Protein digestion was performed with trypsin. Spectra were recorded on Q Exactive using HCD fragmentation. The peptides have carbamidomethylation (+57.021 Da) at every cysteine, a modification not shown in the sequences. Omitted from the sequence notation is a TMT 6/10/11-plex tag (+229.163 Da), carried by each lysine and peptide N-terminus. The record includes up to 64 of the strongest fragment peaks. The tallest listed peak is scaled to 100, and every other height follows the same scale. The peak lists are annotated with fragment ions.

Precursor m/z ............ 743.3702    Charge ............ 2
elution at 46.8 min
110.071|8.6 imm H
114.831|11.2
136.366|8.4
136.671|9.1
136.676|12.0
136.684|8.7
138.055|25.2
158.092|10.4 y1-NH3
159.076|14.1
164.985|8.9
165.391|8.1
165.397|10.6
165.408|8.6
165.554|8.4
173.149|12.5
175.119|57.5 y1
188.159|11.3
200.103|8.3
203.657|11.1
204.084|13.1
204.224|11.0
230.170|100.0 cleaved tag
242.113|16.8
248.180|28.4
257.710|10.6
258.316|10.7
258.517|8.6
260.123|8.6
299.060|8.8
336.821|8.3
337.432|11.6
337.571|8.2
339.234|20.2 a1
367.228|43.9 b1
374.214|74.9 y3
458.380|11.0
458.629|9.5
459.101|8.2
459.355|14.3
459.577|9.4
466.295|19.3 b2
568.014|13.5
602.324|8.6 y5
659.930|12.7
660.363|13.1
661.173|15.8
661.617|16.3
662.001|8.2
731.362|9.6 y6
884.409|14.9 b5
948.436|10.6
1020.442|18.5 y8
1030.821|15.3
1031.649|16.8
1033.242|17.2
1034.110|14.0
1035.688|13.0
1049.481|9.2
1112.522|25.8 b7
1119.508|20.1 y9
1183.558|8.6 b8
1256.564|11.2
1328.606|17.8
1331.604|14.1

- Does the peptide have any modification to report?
  No modifications to list.

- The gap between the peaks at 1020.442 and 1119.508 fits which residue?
  That is a gap of 99.066, so it matches valine (V) (residue mass 99.068).

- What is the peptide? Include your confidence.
  HVCEELDAQR
Posterior probability: 99%

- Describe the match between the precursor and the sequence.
  That is an error of +0.9 ppm, since the calculated m/z is 743.3695.

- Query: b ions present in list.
  b1, b2, b5, b7 and b8.

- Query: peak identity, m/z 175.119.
  The ion at m/z 175.119 is y1, corresponding to the last residue (R), charge 1+.

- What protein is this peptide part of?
  Golgin subfamily A member 4 (Golga4, Q91VW5), residues 871 to 880.